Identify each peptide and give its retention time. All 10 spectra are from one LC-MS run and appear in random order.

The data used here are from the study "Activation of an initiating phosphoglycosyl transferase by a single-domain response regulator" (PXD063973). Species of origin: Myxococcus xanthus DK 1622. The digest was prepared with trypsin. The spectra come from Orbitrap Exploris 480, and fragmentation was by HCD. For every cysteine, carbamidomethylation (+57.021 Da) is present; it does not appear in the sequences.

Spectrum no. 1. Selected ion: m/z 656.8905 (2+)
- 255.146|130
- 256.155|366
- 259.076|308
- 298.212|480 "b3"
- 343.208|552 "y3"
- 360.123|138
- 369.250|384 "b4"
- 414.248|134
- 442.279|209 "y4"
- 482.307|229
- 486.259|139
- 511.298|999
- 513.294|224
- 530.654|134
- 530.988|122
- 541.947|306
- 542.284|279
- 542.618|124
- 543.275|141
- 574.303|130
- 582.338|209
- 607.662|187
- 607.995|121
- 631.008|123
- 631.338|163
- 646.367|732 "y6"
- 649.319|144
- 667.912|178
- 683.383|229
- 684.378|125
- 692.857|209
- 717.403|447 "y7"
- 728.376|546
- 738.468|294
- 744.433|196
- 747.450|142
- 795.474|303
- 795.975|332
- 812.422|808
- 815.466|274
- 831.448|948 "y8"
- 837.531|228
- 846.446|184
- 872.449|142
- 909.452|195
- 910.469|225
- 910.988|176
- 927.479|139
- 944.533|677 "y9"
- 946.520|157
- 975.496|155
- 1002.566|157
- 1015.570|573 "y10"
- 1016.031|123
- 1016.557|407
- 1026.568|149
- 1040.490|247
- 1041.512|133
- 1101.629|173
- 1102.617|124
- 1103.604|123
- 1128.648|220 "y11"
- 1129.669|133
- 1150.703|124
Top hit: IALALNAGFVPAR
Probability correct: 99%
tR = 31.2 min

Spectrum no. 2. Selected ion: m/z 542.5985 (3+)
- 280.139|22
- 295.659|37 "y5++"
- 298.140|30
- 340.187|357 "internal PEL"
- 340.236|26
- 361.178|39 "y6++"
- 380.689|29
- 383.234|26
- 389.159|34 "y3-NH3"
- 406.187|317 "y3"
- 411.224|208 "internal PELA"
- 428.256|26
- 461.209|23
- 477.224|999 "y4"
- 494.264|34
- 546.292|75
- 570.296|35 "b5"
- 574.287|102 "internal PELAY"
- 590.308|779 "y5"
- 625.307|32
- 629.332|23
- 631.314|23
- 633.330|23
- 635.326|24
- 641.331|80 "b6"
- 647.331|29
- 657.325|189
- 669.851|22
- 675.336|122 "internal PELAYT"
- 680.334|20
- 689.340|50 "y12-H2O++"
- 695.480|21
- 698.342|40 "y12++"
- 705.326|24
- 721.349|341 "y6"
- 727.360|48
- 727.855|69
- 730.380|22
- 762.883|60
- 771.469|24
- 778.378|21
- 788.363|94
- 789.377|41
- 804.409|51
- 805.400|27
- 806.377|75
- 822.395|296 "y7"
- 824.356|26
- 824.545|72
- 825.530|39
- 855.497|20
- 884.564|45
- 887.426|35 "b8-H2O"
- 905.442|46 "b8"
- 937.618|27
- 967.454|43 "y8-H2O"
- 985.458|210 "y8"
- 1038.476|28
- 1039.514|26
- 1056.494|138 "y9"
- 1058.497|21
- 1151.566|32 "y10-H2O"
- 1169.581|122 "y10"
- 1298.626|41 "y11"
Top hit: MVPELAYTMLACAR
Probability correct: 99%
tR = 34.7 min

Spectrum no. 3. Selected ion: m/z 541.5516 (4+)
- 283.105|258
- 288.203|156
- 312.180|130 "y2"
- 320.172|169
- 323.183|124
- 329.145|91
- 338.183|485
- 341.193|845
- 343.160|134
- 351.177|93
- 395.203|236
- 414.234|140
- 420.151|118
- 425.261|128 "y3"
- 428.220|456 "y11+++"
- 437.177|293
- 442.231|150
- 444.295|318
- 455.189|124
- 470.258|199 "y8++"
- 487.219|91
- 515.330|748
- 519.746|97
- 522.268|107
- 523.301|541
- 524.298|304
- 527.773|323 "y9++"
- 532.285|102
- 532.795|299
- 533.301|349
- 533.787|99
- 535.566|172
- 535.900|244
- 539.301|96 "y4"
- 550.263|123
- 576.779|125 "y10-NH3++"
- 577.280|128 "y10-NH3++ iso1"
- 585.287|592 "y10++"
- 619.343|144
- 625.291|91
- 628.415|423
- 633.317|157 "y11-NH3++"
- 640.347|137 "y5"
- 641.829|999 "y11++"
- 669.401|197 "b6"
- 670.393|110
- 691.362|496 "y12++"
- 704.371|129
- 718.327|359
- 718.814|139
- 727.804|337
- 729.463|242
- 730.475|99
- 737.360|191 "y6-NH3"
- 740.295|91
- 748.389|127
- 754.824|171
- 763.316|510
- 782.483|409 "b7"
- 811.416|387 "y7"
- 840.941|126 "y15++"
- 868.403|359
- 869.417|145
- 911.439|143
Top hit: LKLQN[Deamidated]ALVIDDKGNTNLHR
Probability correct: 90%
tR = 20.6 min

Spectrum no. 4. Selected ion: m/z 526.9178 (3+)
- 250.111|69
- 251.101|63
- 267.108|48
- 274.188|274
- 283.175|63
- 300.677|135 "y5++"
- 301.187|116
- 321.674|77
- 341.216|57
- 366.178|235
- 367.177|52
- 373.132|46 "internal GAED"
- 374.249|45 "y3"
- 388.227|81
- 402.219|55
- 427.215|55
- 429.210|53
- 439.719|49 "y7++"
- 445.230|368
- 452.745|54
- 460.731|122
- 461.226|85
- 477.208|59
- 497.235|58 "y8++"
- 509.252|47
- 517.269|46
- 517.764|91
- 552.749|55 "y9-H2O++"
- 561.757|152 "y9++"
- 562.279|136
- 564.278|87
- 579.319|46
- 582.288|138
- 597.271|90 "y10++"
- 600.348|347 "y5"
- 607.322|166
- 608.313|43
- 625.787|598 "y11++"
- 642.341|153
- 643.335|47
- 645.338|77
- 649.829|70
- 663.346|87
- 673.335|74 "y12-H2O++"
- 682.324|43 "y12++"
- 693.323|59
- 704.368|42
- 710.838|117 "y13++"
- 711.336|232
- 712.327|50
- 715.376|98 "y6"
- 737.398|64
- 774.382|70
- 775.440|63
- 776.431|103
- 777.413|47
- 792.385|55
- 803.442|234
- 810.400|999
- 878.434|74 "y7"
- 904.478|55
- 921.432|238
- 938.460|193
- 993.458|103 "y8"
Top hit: GTGIGAEDYDPEKAR
Probability correct: 99%
tR = 15.1 min

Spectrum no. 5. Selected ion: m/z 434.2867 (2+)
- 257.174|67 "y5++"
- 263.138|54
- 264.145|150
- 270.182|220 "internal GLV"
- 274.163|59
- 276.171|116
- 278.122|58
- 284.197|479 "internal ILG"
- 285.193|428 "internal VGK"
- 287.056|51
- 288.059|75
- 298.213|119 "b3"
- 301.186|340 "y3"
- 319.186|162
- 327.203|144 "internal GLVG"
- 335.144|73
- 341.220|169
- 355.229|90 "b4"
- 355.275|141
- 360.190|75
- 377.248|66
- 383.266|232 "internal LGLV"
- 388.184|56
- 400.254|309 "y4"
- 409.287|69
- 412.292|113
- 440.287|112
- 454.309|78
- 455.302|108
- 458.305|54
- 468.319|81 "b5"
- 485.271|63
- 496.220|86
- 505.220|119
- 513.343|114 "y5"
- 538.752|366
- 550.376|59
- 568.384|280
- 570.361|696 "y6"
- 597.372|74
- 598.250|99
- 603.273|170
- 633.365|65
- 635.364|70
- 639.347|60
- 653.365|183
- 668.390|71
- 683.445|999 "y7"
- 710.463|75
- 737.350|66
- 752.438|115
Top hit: AILGLVGKP
Probability correct: 99%
tR = 26.3 min

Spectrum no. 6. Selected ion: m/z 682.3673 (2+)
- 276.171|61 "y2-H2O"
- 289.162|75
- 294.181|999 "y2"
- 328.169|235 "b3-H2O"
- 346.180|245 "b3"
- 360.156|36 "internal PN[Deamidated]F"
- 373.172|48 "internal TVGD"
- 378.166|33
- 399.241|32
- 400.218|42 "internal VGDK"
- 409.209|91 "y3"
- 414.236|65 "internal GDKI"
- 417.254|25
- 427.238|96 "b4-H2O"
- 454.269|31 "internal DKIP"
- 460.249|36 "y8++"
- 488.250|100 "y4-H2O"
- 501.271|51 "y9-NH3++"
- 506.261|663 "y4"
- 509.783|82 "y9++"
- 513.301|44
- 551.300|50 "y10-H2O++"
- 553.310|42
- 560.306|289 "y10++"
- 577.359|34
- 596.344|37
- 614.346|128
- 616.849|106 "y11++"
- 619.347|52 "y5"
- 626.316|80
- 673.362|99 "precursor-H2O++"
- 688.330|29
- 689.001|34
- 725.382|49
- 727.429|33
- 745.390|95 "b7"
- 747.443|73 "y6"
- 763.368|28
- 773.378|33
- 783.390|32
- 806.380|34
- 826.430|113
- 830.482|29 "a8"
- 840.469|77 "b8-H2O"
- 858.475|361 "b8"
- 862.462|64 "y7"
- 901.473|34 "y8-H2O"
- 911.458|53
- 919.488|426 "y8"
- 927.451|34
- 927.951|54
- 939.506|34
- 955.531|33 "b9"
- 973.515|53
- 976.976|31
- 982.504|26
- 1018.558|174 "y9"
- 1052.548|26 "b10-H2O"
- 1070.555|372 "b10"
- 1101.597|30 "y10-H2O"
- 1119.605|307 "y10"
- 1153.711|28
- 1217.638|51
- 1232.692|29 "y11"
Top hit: MLTVGDKIPN[Deamidated]FK
Probability correct: 99%
tR = 24.0 min

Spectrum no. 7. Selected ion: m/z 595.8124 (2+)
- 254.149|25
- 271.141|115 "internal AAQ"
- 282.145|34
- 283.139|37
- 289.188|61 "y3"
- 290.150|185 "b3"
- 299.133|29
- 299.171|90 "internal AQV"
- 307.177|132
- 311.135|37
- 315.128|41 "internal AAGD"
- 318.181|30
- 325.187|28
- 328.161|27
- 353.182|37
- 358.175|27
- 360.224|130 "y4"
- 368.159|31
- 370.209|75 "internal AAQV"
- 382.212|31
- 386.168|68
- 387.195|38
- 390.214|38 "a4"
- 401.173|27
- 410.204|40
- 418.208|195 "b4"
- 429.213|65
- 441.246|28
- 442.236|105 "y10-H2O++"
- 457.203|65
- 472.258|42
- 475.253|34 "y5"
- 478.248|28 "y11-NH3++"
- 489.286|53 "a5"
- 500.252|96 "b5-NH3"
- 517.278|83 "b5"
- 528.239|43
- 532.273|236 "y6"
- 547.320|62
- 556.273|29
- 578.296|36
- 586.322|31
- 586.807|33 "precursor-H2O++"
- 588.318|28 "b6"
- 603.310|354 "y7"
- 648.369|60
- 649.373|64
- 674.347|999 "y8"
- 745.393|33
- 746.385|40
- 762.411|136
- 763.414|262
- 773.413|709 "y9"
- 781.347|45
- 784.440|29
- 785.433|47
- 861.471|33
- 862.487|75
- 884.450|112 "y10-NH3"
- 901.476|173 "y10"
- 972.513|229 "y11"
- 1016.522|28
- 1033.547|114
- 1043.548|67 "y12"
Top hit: FAAQVAAGDAAAK
Probability correct: 99%
tR = 15.1 min

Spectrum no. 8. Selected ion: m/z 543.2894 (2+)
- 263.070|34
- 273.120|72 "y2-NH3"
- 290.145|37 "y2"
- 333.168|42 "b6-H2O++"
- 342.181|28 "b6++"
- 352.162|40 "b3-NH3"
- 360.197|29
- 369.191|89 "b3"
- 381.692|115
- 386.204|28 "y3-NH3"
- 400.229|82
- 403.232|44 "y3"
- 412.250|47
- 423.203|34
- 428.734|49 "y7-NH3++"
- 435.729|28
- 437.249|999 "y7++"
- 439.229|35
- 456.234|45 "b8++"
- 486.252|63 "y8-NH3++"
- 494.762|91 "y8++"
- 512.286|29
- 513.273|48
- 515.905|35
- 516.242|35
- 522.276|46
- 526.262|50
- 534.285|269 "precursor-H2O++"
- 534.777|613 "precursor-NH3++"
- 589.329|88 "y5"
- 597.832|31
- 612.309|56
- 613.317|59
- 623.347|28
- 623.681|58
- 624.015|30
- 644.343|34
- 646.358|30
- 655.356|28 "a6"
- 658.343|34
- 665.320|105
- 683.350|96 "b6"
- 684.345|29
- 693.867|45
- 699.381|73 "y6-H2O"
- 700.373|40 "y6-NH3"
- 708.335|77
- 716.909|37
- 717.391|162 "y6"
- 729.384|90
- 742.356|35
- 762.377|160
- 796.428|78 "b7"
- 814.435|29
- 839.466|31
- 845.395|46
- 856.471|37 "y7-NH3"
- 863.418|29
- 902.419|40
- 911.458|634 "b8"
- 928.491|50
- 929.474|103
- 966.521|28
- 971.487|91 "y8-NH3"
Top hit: PDRQSVLDR
Probability correct: 99%
tR = 13.6 min

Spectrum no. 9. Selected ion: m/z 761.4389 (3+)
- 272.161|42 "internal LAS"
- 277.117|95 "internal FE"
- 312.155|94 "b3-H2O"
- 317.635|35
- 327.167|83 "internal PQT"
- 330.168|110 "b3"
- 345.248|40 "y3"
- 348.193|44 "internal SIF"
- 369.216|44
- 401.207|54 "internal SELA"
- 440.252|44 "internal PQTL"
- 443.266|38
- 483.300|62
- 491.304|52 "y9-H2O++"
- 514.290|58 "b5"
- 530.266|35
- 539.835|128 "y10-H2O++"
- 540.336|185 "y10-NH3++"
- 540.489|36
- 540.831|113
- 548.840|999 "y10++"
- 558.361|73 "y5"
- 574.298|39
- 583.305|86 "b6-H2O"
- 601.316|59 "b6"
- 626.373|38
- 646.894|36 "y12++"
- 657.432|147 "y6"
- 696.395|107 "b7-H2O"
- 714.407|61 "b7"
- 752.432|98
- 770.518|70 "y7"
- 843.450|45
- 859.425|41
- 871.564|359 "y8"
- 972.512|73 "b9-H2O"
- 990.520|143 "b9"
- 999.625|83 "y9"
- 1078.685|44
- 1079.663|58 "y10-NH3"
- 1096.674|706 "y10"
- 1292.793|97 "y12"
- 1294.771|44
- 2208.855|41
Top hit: LSELASIFEPVPQTLVNVVVK
Probability correct: 98%
tR = 43.0 min

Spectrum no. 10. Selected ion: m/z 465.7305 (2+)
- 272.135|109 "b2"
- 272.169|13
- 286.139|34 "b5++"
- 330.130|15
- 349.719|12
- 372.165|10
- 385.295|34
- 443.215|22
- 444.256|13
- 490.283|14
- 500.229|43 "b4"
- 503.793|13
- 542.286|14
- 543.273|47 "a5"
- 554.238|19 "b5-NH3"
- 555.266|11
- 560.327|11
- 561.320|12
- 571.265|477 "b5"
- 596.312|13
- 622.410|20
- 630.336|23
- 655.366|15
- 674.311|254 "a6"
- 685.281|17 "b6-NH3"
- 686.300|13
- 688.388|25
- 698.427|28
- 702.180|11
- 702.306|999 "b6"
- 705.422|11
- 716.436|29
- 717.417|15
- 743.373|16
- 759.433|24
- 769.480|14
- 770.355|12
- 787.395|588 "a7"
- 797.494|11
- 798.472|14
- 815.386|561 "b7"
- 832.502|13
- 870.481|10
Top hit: RDPMAMLP
Probability correct: 95%
tR = 26.7 min